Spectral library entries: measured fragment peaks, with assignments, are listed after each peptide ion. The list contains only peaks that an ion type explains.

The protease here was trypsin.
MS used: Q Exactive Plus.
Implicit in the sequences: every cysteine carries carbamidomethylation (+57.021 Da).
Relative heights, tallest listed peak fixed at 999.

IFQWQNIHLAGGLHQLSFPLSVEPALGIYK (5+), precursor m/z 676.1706
233.16 (299) a2, 261.16 (178) b2, 276.13 (41) internal FQ, 280.16 (285) internal PLS-H2O
282.18 (42) internal PAL, 298.17 (73) internal PLS, 310.18 (124) y2, 315.14 (17) internal QW
316.15 (35) internal SVE, 339.20 (150) internal PALG, 381.23 (154) y7++, 389.22 (141) b3
423.26 (17) y3, 452.29 (110) internal PALGI, 480.28 (163) y4, 575.29 (17) b4
593.36 (127) y5, 615.35 (59) internal PALGIY, 664.40 (110) y6, 761.45 (999) y7
817.40 (22) b6, 872.48 (91) y8-H2O, 890.50 (179) y8, 929.00 (47) b16++
963.51 (122) b17-H2O++, 972.52 (59) b17++, 989.56 (69) y9, 1037.04 (128) b18-H2O++
1046.05 (88) b18++, 1076.60 (84) y10, 1180.63 (16) b9, 1251.66 (19) b10
1478.79 (17) b13
Confidence: very strong, 99%